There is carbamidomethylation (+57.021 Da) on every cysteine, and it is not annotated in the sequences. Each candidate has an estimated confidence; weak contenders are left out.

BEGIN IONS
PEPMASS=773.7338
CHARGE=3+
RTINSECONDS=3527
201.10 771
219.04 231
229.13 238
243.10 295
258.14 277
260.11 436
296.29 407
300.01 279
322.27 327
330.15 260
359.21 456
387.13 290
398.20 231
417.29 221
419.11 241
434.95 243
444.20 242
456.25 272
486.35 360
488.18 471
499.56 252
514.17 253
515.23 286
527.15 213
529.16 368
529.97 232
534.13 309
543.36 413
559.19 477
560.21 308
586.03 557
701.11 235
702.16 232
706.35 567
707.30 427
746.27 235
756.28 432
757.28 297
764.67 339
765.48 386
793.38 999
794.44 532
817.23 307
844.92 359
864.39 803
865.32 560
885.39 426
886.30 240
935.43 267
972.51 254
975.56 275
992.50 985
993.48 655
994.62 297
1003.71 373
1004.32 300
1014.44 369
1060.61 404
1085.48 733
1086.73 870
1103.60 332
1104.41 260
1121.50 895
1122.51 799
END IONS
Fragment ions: b2 = 201.10; y2-NH3 = 243.10; y2 = 260.11; y3 = 359.21; y4 = 488.18; b11²⁺ = 543.36; y5 = 559.19; y6 = 706.35; y7 = 793.38; y7 M+1 = 794.44; y16²⁺ = 844.92; y8 = 864.39; y8 M+1 = 865.32; y9 = 935.43; y10 = 992.50; y10 M+1 = 993.48; y20²⁺ = 1003.71; b10 = 1014.44; b11 = 1085.48; y22²⁺ = 1103.60; y11 = 1121.50; y11 M+1 = 1122.51
Proposed peptides:
1) LSLGFGGHMNAIEGAASFAEVLK [99%]
Elemental formula: C104H163N27O31S
Monoisotopic mass: 2318.1729 Da
Matched intensity: 49%
Bonds covered: 16 of 22
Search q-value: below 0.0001
Protein: Protein YmaB (ymaB, P50619)
Protein positions: 92-114
Protein's organism: Bacillus subtilis
Observed mass: 2318.180 Da

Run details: The sample under study is from Bacillus subtilis subsp. subtilis NCIB 3610 = ATCC 6051 = DSM 10. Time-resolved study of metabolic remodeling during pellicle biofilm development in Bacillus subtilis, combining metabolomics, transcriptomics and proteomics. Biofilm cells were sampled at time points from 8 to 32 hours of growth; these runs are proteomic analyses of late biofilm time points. The sample: strain: NCIB 3610; material: pellicle biofilm cells; time: 32 h. The digesting enzyme was trypsin. The fragments were produced by HCD. MS2 resolution: low (0.5 m/z tolerance).